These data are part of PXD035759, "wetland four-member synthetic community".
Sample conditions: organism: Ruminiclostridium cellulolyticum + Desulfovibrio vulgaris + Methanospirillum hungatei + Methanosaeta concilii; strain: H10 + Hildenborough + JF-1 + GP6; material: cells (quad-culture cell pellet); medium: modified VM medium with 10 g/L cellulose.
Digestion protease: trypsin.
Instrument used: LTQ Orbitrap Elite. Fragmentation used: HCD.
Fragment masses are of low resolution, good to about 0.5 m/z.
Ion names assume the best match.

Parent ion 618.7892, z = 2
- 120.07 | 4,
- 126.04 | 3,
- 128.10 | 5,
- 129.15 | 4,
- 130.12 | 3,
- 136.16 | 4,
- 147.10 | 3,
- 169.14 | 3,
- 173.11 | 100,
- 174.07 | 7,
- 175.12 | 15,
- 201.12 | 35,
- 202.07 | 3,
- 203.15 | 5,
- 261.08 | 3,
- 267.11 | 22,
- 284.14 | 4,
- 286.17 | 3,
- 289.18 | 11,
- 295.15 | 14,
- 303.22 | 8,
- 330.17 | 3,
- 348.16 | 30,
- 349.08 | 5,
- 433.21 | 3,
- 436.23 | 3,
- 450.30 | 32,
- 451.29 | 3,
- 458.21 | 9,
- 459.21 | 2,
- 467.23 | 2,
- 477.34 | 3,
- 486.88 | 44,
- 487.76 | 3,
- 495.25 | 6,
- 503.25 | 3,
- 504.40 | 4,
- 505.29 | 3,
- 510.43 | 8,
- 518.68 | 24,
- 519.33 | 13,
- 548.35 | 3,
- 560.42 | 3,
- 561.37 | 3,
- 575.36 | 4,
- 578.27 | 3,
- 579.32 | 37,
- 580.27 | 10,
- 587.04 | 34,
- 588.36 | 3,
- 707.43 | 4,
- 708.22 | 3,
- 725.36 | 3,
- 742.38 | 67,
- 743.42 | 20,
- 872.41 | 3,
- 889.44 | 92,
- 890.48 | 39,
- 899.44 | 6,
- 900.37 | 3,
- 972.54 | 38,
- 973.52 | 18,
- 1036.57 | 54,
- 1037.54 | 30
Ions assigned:
175.12 y1
303.22 y2
450.30 y3
579.32 y4
742.38 y5
889.44 y6
1036.57 y7
518.68 y7(2+)
575.36 y8(2+)
201.12 b2
348.16 b3
495.25 b4
286.17 y2-17
433.21 y3-17
561.37 y4-18
725.36 y5-17
872.41 y6-17
330.17 b3-18
477.34 b4-18
173.11 a2
467.23 a4
120.07 imm F
136.16 imm Y
451.29 y3+i
580.27 y4+i
743.42 y5+i
890.48 y6+i
1037.54 y7+i
ID: SIM(+15.99)FYEFQR
Confidence: 99%
PTMs: oxidation on M3
Monoisotopic mass: 1235.5645 Da
Error: -0.5 ppm
Intensity explained: 68%
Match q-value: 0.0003
From protein: Endoglucanase G (celCCG, P37700)
Location: 48-56
Taxon: Ruminiclostridium cellulolyticum
Order taken from the database: none